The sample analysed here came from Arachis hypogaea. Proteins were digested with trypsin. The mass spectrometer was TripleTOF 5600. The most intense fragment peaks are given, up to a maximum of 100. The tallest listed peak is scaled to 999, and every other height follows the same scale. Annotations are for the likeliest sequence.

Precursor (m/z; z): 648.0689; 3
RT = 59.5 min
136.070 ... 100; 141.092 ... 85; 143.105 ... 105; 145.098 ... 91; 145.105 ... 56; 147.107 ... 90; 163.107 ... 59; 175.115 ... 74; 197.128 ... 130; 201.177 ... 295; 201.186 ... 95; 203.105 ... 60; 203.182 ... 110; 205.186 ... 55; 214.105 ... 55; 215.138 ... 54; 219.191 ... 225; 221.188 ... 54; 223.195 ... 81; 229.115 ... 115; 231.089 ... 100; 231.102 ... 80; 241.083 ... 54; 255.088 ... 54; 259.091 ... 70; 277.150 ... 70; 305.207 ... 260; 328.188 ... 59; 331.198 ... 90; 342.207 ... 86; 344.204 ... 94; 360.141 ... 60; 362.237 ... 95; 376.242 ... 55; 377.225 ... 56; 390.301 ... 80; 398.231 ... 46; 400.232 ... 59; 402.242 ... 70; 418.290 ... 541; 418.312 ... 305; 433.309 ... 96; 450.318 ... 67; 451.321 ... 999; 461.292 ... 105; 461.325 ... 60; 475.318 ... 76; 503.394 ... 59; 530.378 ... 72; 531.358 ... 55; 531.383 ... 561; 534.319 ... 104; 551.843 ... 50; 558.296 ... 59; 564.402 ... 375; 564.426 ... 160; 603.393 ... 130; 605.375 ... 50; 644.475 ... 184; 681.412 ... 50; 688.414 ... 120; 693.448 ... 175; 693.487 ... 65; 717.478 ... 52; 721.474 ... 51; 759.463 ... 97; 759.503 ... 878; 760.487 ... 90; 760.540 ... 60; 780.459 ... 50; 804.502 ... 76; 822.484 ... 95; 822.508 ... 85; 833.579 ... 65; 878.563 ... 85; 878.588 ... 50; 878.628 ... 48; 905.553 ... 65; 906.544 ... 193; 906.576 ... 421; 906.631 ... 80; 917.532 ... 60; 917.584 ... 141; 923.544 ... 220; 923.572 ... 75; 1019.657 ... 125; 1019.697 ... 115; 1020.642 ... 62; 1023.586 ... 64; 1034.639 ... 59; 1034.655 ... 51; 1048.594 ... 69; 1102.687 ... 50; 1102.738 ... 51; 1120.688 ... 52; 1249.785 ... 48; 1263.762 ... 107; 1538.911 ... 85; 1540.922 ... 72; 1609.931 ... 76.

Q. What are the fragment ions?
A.
342.207	IID internal
360.141	TEE internal
390.301	a1
418.290	b1
433.309	y1-H2O
451.321	y1
503.394	a2
531.383	b2
564.402	y2
644.475	b3
693.448	y3
759.503	b4
822.484	y4
906.576	b5
923.544	y5
1019.657	b6
1102.687	b7-H2O
1120.688	b7

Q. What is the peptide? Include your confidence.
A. [iTRAQ8plex]-LIIDFITEELK[iTRAQ8plex]
Estimated confidence: 0.99

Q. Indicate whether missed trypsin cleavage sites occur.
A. No, none.

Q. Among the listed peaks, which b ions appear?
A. b1, b2, b3, b4, b5, b6 and b7.

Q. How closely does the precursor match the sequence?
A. Expected m/z 648.0622; deviation +10.3 ppm.